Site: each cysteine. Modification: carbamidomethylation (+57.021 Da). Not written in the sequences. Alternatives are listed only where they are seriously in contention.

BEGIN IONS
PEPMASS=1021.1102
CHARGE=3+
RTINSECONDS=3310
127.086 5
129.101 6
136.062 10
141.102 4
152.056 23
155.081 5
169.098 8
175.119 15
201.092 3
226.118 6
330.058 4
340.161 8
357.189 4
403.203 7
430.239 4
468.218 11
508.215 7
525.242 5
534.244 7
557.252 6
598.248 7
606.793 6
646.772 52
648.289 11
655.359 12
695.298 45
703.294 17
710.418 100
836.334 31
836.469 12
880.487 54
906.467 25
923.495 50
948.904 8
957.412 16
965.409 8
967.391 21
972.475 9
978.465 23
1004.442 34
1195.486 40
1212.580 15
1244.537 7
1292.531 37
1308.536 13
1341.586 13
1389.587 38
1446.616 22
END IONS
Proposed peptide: GAINM(ox)GDAFSPAPAGNQGPPPMMGMNMNNR
P(correct): 0.90
Modified residues: oxidation on M5; Precursor mass error: -1.5 ppm; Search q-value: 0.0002; Residues the ladder does not order: G1-A12, P13-Q17, P21-M22, M23-M25
Interpreted peaks: internal GP-CO at 127.086 | internal PA-CO at 141.102 | internal GP at 155.081 | internal PA at 169.098 | y1 at 175.119 | internal PAG at 226.118 | internal PAGN at 340.161 | y3 at 403.203 | internal PAGNQ at 468.218 | internal PAGNQG at 525.242 | y4 at 534.244 | y10++ at 598.248 | y11++ at 646.772 | y5 at 648.289 | y12++ at 695.298 | y18-NH3++ at 948.904 | y18++ at 957.412 | y8 at 967.391 | y10 at 1195.486 | y11 at 1292.531 | y12 at 1389.587 | y13 at 1446.616

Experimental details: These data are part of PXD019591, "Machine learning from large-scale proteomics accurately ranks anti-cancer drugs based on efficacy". Origin (species): Homo sapiens. Conditions of this sample: material: cancer cell line. Protein digestion was performed with trypsin. Acquired on Q Exactive Plus.